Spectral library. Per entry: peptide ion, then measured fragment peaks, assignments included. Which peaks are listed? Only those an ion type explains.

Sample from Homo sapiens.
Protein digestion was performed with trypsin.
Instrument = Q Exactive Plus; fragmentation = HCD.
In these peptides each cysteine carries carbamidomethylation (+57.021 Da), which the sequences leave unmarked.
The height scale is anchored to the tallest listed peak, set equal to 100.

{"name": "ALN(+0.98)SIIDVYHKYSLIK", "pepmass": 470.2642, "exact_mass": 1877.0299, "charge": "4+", "mass": [130.086, 136.075, 147.112, 157.133, 173.127, 175.070, 183.112, 185.127, 187.107, 199.179, 201.122, 203.065, 215.101, 227.174, 229.117, 242.184, 260.195, 266.159, 298.138, 300.153, 301.127, 316.148, 328.186, 369.174, 387.184, 444.766, 460.313, 482.256, 515.224, 526.299, 575.831, 605.365, 623.373, 633.343, 689.885, 746.428, 751.466, 888.524, 1051.585, 1265.680], "relInt": [24, 29, 40, 100, 32, 24, 9, 34, 18, 15, 22, 18, 6, 6, 26, 13, 19, 9, 25, 11, 9, 9, 9, 19, 13, 22, 8, 6, 6, 16, 20, 6, 25, 45, 43, 9, 33, 29, 18, 6], "ann": ["y1-17", "imm Y", "y1", "a2", "internal SI-28", "internal N(+0.98)S-28", "internal SI-18", "b2", "internal DV-28", "internal II-28", "internal SI", "internal N(+0.98)S", "internal DV", "internal II", "internal LN(+0.98)", "y2-18", "y2", "internal HK", "internal LN(+0.98)S-18", "b3", "internal YH", "internal LN(+0.98)S", "internal IDV", "b4-18", "b4", "y7(2+)", "y4", "b5-18", "internal DVYH", "y8(2+)", "y9(2+)", "y5-18", "y5", "y10(2+)", "y11(2+)", "y12(2+)", "y6", "y7", "y8", "y10"]}
Certainty: confident

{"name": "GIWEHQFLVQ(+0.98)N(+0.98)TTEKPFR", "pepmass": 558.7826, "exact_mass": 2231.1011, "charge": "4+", "mass": [159.090, 171.112, 175.118, 183.112, 185.163, 201.122, 213.159, 229.116, 233.165, 261.157, 266.123, 389.213, 419.237, 439.738, 453.184, 497.249, 547.331, 552.765, 561.772, 582.959, 611.304, 676.372, 777.421, 878.467, 898.409, 993.488, 1122.531, 1221.606], "relInt": [67, 59, 63, 20, 50, 69, 29, 32, 21, 23, 17, 24, 100, 34, 19, 33, 59, 22, 39, 32, 49, 57, 47, 49, 18, 56, 48, 19], "ann": ["imm W", "b2", "y1", "y4(3+)", "internal LV-28", "internal VQ(+0.98)-28", "internal LV", "internal VQ(+0.98)", "internal FL-28", "internal FL", "internal HQ", "y6(2+)", "y3", "y7(2+)", "internal WEH", "y8(2+)", "y4", "y9-18(2+)", "y9(2+)", "y14(3+)", "y10(2+)", "y5", "y6", "y7", "b7", "y8", "y9", "y10"]}
Certainty: confident

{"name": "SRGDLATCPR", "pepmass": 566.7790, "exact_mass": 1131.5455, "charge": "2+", "mass": [86.097, 112.087, 158.092, 175.118, 227.114, 255.145, 272.171, 399.165, 416.187, 523.262, 557.769, 604.284, 717.368, 832.389, 861.386, 889.415], "relInt": [50, 13, 19, 100, 13, 19, 16, 8, 18, 13, 15, 10, 25, 7, 8, 23], "ann": ["imm L/I", "imm R-17", "y1-17", "y1", "b2-17", "y2-17", "y2", "b4-17", "b4", "y9(2+)", "precursor-18(2+)", "y5", "y6", "y7", "b8", "y8"]}
Certainty: confident